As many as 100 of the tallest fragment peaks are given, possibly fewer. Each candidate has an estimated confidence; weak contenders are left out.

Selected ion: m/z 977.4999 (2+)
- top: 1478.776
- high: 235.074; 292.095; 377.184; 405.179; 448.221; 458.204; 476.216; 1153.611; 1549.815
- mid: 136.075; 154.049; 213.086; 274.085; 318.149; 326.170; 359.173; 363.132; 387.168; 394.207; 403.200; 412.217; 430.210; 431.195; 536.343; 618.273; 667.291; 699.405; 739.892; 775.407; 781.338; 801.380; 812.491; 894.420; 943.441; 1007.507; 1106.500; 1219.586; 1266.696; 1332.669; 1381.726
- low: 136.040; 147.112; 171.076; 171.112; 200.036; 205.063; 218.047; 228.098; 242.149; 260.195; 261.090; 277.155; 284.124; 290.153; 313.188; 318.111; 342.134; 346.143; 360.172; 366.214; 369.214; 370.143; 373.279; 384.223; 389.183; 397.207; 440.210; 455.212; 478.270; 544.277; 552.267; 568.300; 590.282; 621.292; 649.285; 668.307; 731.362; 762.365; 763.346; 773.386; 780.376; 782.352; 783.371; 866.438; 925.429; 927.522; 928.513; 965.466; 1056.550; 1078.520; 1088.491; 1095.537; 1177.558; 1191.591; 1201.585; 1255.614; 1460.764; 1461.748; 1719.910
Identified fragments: 147.11 y1 | 260.20 y2 | 373.28 y3 | 536.34 y4 | 699.41 y5 | 812.49 y6 | 927.52 y7 | 1056.55 y8 | 1153.61 y9 | 1266.70 y10 | 1381.73 y11 | 1478.78 y12 | 739.89 y12^2+ | 1549.82 y13 | 775.41 y13^2+ | 1719.91 y15 | 235.07 b2 | 292.10 b3 | 405.18 b4 | 476.22 b5 | 801.38 b8 | 568.30 y9-H2O^2+ | 1460.76 y12-H2O | 1461.75 y12-NH3 | 171.08 b2-CH4SO | 228.10 b3-CH4SO | 274.09 b3-H2O | 387.17 b4-H2O | 412.22 b5-CH4SO | 458.20 b5-H2O | 783.37 b8-H2O | 1191.59 b12-CH4SO | 377.18 a4 | 448.22 a5 | 773.39 a8 | 171.11 int(GL) | 205.06 int(M(ox)G) | 213.09 int(PD) | 242.15 int(GLA) | 277.16 int(LY) | 284.12 int(APD) | 318.15 int(M(ox)GL) | 326.17 int(PDL) | 389.18 int(M(ox)GLA) | 397.21 int(LAPD) | 455.21 int(DLPE) | 552.27 int(PDLPE) | 618.27 int(PEDLY) | 667.29 int(PDLPED) | 781.34 int(PEDLYY) | 136.08 imm Y
What it could be:
#1 SM(ox)GLAPDLPEDLYYLIK | 0.99
PTMs: oxidation on M2 | Chemical formula: C90H140N18O28S | Calculated monoisotopic mass: 1952.9805 Da | Mass error: +2.4 ppm | Matched intensity: 74% | Bonds covered: 15 of 16 | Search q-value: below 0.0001

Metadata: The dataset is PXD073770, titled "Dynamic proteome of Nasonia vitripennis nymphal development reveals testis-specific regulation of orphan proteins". Source organism: Nasonia vitripennis. Protease: trypsin. These spectra were measured on Q Exactive HF.